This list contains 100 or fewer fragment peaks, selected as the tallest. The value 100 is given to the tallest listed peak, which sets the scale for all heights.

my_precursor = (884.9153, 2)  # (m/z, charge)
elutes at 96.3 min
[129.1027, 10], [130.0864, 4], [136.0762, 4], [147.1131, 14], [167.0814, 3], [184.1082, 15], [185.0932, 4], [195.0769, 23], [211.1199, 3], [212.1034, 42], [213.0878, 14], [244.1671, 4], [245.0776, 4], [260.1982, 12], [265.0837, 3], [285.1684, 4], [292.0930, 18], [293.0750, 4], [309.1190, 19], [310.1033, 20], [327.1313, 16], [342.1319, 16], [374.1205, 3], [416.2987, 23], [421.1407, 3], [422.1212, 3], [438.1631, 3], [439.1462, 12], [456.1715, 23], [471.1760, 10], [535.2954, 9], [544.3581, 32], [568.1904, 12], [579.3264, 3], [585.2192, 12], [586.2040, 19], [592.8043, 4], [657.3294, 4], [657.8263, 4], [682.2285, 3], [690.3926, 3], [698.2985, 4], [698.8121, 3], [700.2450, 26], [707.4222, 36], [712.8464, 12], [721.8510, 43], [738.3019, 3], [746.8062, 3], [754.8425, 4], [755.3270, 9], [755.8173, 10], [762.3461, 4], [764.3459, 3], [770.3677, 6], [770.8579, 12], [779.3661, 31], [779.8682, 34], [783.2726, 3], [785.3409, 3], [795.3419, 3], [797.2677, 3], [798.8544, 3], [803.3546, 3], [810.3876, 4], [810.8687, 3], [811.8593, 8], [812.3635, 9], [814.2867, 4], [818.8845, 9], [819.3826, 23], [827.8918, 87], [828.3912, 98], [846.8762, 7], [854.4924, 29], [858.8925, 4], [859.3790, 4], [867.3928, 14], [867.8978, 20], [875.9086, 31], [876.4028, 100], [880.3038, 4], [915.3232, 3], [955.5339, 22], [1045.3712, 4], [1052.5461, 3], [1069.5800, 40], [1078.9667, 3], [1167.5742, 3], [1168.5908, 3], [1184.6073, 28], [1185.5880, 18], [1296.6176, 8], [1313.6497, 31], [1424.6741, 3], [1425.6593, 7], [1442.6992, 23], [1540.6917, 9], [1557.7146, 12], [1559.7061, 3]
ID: NPDEEDNTFYQRLK [very high, 99%]
Calculated monoisotopic mass: 1767.8064 Da; Explained intensity: 87%; Measured neutral mass: 1767.816 Da; Residues whose order the peaks leave open: none
Explained peaks:
y1: 147.1131
y2: 260.1982
y3: 416.2987
y4: 544.3581
y5: 707.4222
y6: 854.4924
y7: 955.5339
y8: 1069.5800
y8^2: 535.2954
y9: 1184.6073
y9^2: 592.8043
y10: 1313.6497
y10^2: 657.3294
y11: 1442.6992
y11^2: 721.8510
y12: 1557.7146
y12^2: 779.3661
y13^2: 827.8918
b2: 212.1034
b3: 327.1313
b4: 456.1715
b5: 585.2192
b6: 700.2450
b7: 814.2867
b8: 915.3232
b12^2: 755.3270
b13^2: 811.8593
y1-H2O: 129.1027
y1-NH3: 130.0864
y5-NH3: 690.3926
y8-NH3: 1052.5461
y9-NH3: 1167.5742
y10-NH3: 1296.6176
y11-H2O: 1424.6741
y11-NH3: 1425.6593
y11-H2O^2: 712.8464
y12-NH3: 1540.6917
y12-H2O^2: 770.3677
y12-NH3^2: 770.8579
y13-H2O^2: 818.8845
y13-NH3^2: 819.3826
b2-NH3: 195.0769
b3-H2O: 309.1190
b3-NH3: 310.1033
b4-H2O: 438.1631
b4-NH3: 439.1462
b5-NH3: 568.1904
b6-H2O: 682.2285
b7-NH3: 797.2677
b9-NH3: 1045.3712
b12-NH3^2: 746.8062
b13-NH3^2: 803.3546
a2: 184.1082
precursor-H2O^2: 875.9086
precursor-NH3^2: 876.4028
int(PD-CO): 185.0932
int(PD): 213.0878
int(DE): 245.0776
int(QR): 285.1684
int(PDE): 342.1319
int(DEE): 374.1205
int(PDEE): 471.1760
int(PDEED): 586.2040
imm. Y: 136.0762
y10^2 13C: 657.8263
y12^2 13C: 779.8682
b13^2 13C: 812.3635
y13^2 13C: 828.3912

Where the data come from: Derived from Homo sapiens. The sample: material: colorectal tissue, microdissected cells (FFPE); clinical group: normal mucosa. The protein sample was treated with trypsin for digestion. Fragmentation was carried out by HCD.